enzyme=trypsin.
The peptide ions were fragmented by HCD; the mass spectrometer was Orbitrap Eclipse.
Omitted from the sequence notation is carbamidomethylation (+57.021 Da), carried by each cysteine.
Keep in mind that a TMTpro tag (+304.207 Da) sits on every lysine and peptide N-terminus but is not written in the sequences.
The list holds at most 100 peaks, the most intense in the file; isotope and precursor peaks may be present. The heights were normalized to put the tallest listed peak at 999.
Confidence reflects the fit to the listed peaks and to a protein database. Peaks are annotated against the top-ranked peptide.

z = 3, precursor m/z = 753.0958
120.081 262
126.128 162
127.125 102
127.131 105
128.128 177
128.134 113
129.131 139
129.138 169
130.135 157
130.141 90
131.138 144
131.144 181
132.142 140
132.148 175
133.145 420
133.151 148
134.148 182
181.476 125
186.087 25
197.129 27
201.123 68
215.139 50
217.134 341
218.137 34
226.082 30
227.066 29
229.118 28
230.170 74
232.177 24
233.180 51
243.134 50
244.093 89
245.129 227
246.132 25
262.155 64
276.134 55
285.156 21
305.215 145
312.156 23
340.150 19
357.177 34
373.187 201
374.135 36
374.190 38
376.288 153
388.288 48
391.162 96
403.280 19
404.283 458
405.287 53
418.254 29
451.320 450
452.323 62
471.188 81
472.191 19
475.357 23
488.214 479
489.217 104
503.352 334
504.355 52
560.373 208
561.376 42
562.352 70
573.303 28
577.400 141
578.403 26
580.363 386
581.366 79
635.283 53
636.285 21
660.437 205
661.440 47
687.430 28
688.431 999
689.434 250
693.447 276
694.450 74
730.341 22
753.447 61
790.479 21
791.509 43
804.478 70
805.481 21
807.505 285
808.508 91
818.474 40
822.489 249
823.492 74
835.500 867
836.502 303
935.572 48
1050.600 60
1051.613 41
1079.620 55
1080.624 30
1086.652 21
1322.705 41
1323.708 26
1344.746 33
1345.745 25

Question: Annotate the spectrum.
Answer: 451.320 is y1 +K, 580.363 is y2 +E, 693.447 is y3 +L, 822.489 is y4 +E, 935.572 is y5 +I, 1050.600 is y6 +D, 404.283 is b1 +V, 503.352 is b2 +V, 560.373 is b3 +G, 688.431 is b4 +Q, 835.500 is b5 +F, 1079.620 is b7 +PF, 1322.705 is b9 +QD, 562.352 is y2-H2O, 804.478 is y4-H2O, 818.474 is b5-NH3, 376.288 is a1, 475.357 is a2, 660.437 is a4, 807.505 is a5, 186.087 is int(GQ), 201.123 is int(DI-CO), 215.139 is int(IE-CO), 217.134 is int(FP-CO), 229.118 is int(DI), 243.134 is int(IE), 244.093 is int(QD), 245.129 is int(FP), 276.134 is int(QF), 285.156 is int(VGQ), 357.177 is int(QDI), 373.187 is int(QFP), 391.162 is int(FQD), 488.214 is int(PFQD), 730.341 is int(PFQDIE), 120.081 is Imm-F, 305.215 is intact tag, 126.128 is reporter ion, 127.125 is reporter ion, 127.131 is reporter ion, 128.128 is reporter ion, 128.134 is reporter ion, 129.131 is reporter ion, 129.138 is reporter ion, 130.135 is reporter ion, 130.141 is reporter ion, 131.138 is reporter ion, 131.144 is reporter ion, 132.142 is reporter ion, 132.148 is reporter ion, 133.145 is reporter ion, 133.151 is reporter ion, 134.148 is reporter ion, 218.137 is int(FP-CO) isotope, 246.132 is int(FP) isotope, 374.190 is int(QFP) isotope, 405.287 is b1 isotope, 452.323 is y1 isotope, 489.217 is int(PFQD) isotope, 504.355 is b2 isotope, 561.376 is b3 isotope, 581.366 is y2 isotope, 661.440 is a4 isotope, 689.434 is b4 isotope, 694.450 is y3 isotope, 805.481 is y4-H2O isotope, 808.508 is a5 isotope, 823.492 is y4 isotope, 836.502 is b5 isotope, 1080.624 is b7 isotope, 1323.708 is b9 isotope

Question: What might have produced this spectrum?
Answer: VVGQFPFQDIELEK
Match confidence: near certain, 99%

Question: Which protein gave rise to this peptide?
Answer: Exocyst complex component 6B (EXOC6B, Q9Y2D4, Homo sapiens), residues 468 to 481 (not unique: other genes encoding it, 1).